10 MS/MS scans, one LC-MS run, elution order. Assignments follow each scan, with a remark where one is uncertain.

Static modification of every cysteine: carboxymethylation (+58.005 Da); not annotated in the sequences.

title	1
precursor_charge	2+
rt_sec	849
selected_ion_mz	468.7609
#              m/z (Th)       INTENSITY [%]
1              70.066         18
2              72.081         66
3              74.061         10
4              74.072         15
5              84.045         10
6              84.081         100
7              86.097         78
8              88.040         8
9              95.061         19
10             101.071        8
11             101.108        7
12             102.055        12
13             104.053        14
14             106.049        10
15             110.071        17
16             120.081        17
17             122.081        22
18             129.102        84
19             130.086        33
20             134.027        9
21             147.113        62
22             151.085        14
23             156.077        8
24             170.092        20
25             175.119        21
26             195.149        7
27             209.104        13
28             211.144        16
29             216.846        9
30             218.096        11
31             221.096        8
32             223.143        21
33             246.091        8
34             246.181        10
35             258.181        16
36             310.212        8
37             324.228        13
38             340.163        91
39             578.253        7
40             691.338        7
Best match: unidentified

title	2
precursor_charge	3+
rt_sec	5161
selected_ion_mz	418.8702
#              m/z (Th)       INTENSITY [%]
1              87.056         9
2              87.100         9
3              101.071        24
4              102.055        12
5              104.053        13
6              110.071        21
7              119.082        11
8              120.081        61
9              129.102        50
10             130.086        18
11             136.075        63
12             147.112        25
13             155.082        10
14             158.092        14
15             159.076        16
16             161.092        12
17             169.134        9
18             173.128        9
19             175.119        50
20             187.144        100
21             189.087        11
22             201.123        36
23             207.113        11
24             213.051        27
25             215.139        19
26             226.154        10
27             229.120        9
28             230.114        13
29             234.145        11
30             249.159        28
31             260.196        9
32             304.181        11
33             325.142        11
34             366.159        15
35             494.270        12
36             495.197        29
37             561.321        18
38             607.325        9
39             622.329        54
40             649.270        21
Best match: TSFGSLKDEDR - 0.25
Ions assigned: imm. F = 120.081, y1 = 175.119, y1-NH3 = 158.092, imm. E = 102.055, a2 = 161.092, b2 = 189.087

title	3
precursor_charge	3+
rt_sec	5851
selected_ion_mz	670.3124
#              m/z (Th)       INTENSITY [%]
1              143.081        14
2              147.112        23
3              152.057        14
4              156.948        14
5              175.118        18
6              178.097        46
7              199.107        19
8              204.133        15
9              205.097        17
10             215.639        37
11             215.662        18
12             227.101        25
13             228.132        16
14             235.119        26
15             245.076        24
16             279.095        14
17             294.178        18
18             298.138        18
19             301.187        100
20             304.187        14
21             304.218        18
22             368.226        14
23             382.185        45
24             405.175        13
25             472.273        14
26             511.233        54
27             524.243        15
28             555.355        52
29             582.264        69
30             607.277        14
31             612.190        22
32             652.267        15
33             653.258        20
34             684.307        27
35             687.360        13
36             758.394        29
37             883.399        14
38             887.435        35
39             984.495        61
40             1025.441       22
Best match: INEDSNHGSAPPSLSSDPGK - 0.75
Ions assigned: y3 = 301.187, y10 = 984.495, y9 = 887.435, y1 = 147.112, b10 = 1025.441, b2 = 228.132, y2 = 204.133

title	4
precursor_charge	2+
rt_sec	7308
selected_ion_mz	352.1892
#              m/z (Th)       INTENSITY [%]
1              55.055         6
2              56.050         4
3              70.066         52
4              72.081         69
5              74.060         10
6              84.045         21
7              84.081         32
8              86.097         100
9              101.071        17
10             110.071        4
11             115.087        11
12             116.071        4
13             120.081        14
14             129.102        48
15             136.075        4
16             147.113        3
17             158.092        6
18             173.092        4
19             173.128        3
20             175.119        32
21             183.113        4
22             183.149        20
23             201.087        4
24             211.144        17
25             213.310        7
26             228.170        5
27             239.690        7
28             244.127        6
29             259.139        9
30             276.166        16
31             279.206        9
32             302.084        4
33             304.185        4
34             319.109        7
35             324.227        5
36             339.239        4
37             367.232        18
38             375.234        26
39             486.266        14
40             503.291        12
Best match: none found

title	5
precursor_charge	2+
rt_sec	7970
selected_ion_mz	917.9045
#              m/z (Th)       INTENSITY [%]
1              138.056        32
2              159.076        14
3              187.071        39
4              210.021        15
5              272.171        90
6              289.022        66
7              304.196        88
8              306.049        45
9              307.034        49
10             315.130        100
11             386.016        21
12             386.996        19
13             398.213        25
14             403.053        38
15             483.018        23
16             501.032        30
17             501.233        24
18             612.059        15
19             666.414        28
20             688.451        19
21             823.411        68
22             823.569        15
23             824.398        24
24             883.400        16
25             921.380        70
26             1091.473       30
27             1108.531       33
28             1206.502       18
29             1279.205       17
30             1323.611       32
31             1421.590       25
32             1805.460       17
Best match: ADRWVNVTCDEESPR - 0.30
Ions assigned: y2 = 272.171, b7-H2O = 823.411, b2 = 187.071, b7-NH3 = 824.398, a2 = 159.076

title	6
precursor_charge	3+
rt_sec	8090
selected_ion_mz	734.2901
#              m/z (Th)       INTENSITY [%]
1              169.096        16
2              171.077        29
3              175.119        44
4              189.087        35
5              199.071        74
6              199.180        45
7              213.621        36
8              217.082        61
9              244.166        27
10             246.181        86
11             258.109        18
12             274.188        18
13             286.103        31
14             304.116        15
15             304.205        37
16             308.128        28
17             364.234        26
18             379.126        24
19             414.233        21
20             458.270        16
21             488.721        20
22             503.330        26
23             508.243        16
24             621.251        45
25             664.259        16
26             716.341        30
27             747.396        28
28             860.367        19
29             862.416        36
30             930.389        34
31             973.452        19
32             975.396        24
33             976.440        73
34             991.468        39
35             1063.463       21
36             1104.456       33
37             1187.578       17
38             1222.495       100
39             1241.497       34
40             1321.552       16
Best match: none found

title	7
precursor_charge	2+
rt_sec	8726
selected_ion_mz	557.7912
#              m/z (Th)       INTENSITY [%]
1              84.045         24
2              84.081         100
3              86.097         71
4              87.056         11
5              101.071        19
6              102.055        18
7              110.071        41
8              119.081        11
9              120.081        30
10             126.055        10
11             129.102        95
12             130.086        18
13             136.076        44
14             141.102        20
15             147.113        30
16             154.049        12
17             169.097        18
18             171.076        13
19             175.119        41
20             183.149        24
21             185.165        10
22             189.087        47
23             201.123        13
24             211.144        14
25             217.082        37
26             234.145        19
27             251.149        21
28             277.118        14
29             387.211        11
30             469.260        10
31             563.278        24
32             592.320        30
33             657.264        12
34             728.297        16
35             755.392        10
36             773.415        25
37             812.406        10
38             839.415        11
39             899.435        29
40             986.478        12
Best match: KSSSSSLFGSK - 0.95
PTMs: none
Ions assigned: imm. K-NH3 = 84.081, y1-H2O = 129.102, imm. L/I = 86.097, y1 = 147.113, imm. F = 120.081, y2 = 234.145, y1-NH3 = 130.086, y10 = 986.478

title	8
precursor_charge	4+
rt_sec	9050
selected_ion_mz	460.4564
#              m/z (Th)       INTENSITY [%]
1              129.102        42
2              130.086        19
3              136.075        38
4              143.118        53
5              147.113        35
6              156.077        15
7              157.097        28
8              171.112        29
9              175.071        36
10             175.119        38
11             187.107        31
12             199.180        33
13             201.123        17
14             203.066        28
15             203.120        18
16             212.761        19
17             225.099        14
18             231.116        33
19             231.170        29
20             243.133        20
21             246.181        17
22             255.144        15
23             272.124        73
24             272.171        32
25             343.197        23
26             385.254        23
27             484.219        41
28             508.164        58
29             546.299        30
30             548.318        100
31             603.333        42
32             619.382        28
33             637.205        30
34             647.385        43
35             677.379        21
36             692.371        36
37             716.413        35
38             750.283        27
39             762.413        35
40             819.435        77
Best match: none found
A peptide near this m/z would explain some peaks: VGDVYIPR, 2+, precursor 459.76. Ions: b2 = 157.097, y1 = 175.119, b3 = 272.124, y2 = 272.171, y3 = 385.254, y4 = 548.318, y5 = 647.385, y6 = 762.413, y7 = 819.435

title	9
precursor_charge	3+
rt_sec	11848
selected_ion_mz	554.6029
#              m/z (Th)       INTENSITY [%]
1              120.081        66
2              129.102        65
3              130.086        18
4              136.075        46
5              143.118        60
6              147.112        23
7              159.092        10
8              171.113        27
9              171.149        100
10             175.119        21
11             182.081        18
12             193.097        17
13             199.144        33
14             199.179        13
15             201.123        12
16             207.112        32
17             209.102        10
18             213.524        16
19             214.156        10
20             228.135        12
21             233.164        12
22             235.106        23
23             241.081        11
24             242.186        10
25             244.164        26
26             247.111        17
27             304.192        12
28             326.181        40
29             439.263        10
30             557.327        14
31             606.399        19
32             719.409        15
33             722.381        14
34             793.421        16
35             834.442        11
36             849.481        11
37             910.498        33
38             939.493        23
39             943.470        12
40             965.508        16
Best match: no reliable match

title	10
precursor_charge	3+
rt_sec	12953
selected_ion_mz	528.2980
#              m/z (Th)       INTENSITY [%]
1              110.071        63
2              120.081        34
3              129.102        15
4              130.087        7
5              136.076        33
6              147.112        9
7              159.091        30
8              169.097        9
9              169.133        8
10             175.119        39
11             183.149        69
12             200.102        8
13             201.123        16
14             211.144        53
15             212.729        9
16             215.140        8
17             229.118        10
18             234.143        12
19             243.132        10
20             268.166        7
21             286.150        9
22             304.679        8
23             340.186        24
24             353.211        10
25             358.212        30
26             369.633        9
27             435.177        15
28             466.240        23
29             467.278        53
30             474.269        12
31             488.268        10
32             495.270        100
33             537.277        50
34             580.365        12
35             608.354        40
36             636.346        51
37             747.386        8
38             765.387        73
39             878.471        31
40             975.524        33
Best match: none found

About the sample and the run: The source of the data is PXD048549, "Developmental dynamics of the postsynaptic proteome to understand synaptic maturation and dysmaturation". The study's record names Callithrix jacchus and Mus musculus. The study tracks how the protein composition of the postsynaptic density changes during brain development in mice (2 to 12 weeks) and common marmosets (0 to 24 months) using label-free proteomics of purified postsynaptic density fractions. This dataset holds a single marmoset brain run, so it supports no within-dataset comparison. Conditions of this sample: health: normal; time: adult; extract: postsynaptic density fraction. Digestion protease: trypsin. Note that the data were acquired on Q Exactive HF-X with HCD fragmentation.